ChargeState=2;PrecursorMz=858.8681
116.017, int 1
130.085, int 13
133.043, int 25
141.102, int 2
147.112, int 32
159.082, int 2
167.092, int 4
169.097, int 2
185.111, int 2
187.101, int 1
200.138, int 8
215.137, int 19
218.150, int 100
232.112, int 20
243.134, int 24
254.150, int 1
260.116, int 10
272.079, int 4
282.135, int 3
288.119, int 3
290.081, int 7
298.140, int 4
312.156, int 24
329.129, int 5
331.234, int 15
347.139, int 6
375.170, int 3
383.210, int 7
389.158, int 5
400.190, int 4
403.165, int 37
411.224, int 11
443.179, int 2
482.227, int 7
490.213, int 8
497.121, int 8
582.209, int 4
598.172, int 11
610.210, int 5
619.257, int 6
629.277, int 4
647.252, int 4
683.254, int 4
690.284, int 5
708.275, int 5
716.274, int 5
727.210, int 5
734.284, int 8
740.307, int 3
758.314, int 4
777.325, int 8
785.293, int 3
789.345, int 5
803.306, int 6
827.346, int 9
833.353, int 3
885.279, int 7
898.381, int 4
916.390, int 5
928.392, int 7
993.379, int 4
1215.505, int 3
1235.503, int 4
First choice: IEC(cam)VSAETTEDC(triox)IAK, probability 90%
Elemental formula: C67H113N17O31S2
Calculated mass: 1715.7230 Da
Precursor error: -0.8 ppm
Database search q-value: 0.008
Organism: Homo sapiens
Observed mass: 1715.722 Da
Residues the ladder does not order: I1-E2, S5-E7, T9-D11
Peak annotations: {"147.112": "y1", "218.150": "y2", "331.234": "y3", "482.227": "y4", "827.346": "y7", "928.392": "y8", "1215.505": "y11", "243.134": "b2", "403.165": "b3", "789.345": "b7", "1235.503": "b11", "130.085": "y1-NH3", "200.138": "y2-H2O", "215.137": "a2", "375.170": "a3", "288.119": "internal SAE", "290.081": "internal EC(cam)", "329.129": "internal C(cam)VS-H2O", "347.139": "internal C(cam)VS", "497.121": "internal TEDC(triox)", "133.043": "imm C(cam)"}

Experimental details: The sample originates from Homo sapiens. The sample: material: amniotic fluid. Proteins were cut into peptides with trypsin. Instrument used: Orbitrap Exploris 480.